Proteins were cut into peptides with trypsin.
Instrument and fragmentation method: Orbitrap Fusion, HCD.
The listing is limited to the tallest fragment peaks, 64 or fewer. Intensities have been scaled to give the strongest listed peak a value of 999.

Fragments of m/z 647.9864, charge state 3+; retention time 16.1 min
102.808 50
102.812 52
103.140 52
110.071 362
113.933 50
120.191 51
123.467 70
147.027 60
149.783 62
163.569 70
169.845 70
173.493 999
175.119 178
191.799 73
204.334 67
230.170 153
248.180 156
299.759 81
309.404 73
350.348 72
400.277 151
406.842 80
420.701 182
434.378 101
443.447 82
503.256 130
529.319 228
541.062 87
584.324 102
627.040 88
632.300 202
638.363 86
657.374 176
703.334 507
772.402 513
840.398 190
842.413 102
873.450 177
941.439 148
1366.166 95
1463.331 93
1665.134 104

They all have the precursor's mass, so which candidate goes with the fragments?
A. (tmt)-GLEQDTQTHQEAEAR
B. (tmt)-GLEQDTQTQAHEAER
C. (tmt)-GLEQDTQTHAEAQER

It's C: (tmt)-GLEQDTQTHAEAQER. Match counts for b and y ions: 10 for A, 9 for B and 12 for C.

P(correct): 99%
Fragment ions: 110.071 [immonium H]; 175.119 [y(1)]; 230.170 [tag ion]; 400.277 [b(2)]; 420.701 [y(7)++]; 503.256 [y(4)]; 529.319 [b(3)]; 632.300 [y(5)]; 657.374 [b(4)]; 703.334 [y(6)]; 772.402 [b(5)]; 840.398 [y(7)]; 873.450 [b(6)]; 941.439 [y(8)]